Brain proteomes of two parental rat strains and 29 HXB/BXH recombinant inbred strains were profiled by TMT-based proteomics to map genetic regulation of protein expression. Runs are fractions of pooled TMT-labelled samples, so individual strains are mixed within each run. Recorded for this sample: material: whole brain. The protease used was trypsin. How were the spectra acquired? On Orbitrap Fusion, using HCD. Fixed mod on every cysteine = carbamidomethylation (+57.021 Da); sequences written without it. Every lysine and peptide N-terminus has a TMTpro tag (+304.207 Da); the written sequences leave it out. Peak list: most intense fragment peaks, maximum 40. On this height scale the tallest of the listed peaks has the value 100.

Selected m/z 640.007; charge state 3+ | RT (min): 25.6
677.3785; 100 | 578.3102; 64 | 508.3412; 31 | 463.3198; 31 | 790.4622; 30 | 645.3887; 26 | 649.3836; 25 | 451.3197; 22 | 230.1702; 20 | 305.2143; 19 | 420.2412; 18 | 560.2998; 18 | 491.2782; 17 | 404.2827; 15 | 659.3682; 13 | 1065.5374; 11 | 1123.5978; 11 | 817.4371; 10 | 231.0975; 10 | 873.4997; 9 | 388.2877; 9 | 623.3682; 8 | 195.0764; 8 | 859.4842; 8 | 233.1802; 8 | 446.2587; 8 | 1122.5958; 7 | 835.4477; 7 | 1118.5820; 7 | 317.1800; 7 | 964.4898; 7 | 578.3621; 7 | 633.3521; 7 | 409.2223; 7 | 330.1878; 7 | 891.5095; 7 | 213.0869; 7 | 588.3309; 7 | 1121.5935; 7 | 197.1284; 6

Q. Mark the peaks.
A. 677.3785 -> b4; 578.3102 -> b3; 508.3412 -> y2; 790.4622 -> b5; 649.3836 -> a4; 451.3197 -> y1; 305.2143 -> whole tag; 560.2998 -> b3-H2O; 491.2782 -> b2; 659.3682 -> b4-H2O; 231.0975 -> internal-TE; 873.4997 -> b6-H2O; 891.5095 -> b6; 213.0869 -> internal-TE-H2O

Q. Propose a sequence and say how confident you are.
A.
- GESVITEEM(+15.99)NGK, probability 99%

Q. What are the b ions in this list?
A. b2, b3, b4, b5 and b6.

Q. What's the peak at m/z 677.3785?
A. m/z 677.3785 is labelled b4, which refers to the first 4 residues (GESV), charge 1+.